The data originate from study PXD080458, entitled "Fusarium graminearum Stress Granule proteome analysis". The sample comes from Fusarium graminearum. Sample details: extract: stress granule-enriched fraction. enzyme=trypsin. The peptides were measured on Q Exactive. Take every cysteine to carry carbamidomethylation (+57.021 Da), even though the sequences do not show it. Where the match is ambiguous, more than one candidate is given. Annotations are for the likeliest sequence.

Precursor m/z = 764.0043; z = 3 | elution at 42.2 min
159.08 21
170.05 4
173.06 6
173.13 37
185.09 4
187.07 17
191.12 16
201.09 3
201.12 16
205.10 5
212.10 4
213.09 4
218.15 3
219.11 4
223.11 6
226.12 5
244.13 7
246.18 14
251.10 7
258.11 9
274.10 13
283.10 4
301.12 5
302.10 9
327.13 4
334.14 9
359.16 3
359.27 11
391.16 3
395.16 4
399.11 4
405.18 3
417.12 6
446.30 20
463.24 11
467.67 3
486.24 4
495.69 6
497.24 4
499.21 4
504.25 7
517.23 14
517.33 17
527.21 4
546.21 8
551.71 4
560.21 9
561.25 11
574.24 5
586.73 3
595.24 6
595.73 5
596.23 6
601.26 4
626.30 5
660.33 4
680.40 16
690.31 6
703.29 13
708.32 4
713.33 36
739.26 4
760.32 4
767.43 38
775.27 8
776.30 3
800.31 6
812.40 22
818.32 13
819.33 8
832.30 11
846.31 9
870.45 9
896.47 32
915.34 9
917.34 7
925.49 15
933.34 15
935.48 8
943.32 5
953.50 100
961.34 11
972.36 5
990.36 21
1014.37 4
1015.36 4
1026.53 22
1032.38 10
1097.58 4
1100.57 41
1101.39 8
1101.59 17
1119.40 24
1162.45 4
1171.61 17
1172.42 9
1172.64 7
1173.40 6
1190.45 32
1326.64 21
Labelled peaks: {"b2": 159.08, "int DG": 173.06, "int SL-CO": 173.13, "int AD": 187.07, "int AF-CO": 191.12, "int EA": 201.09, "int SL": 201.12, "int FG": 205.10, "int AF": 219.11, "int SY-CO": 223.11, "int DK": 244.13, "y2": 246.18, "int SY": 251.10, "int GEA": 258.11, "b3": 274.10, "int DGE": 302.10, "int FGE": 334.14, "int DKD": 359.16, "y3": 359.27, "int GEAF": 405.18, "int DGED": 417.12, "y4": 446.30, "b10²⁺": 495.69, "b5-H2O": 499.21, "b5": 517.23, "y5": 517.33, "b11²⁺": 560.21, "b6": 574.24, "b12-H2O²⁺": 586.73, "b12²⁺": 595.73, "b12²⁺ M+1": 596.23, "y6": 680.40, "b7": 703.29, "y7": 767.43, "b8-H2O": 800.31, "b8": 818.32, "y8": 896.47, "b9-H2O": 915.34, "b9": 933.34, "y9-H2O": 935.48, "y9": 953.50, "b10-H2O": 972.36, "b10": 990.36, "y10": 1100.57, "b11-H2O": 1101.39, "b11": 1119.40, "a12": 1162.45, "y11": 1171.61, "b12-H2O": 1172.42, "b12-NH3": 1173.40, "b12": 1190.45}
Top candidate: SADKDGEDDGEAFGESYASLVK
How sure: 0.99
Mods: none
Calculated mass: 2288.9921 Da
Error: -0.4 ppm
Explained intensity: 66%
Cleavages seen: 18 of 21
Observed mass: 2288.991 Da